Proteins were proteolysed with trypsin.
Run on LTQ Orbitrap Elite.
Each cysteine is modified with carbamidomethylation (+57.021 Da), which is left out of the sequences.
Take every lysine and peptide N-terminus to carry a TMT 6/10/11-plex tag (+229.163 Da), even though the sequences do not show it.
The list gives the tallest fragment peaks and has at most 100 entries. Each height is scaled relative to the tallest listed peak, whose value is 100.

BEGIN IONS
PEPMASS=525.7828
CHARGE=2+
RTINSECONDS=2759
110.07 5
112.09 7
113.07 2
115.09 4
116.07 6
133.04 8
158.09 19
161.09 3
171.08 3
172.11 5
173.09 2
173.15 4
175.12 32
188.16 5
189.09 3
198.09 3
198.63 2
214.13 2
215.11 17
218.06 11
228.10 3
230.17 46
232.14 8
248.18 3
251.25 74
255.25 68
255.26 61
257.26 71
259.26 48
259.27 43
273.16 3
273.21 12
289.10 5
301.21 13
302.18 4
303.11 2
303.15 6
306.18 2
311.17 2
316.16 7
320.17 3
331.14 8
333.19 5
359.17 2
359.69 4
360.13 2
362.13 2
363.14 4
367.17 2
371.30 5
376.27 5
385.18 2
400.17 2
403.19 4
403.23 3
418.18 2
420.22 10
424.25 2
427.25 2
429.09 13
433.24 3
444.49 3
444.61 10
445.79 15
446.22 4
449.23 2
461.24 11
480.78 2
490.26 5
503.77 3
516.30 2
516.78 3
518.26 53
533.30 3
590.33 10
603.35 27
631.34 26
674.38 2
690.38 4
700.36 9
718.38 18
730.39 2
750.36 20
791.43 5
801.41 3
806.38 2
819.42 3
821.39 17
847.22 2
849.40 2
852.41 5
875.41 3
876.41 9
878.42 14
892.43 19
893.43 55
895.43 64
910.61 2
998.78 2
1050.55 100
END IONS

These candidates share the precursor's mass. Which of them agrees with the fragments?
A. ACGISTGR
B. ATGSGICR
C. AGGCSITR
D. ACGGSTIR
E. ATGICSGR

It is A, ACGISTGR.

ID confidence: 0.99
Assignments: 175.12 (y1+), 232.14 (y2+), 333.19 (y3+), 420.22 (y4+), 533.30 (y5+), 590.33 (y6+), 750.36 (y7+), 301.21 (b1+), 461.24 (b2+), 518.26 (b3+), 631.34 (b4+), 718.38 (b5+), 819.42 (b6+), 158.09 (y1-NH3+), 214.13 (y2-H2O+), 215.11 (y2-NH3+), 316.16 (y3-NH3+), 403.19 (y4-NH3+), 367.17 (y7-NH3++), 700.36 (b5-H2O+), 801.41 (b6-H2O+), 273.21 (a1+), 433.24 (a2+), 490.26 (a3+), 603.35 (a4+), 690.38 (a5+), 791.43 (a6+), 516.78 (precursor-H2O++), 1050.55 (precursor+), 331.14 (int CGI), 418.18 (int CGIS), 112.09 (R-NH3 immonium), 133.04 (C(cam) immonium), 230.17 (intact tag)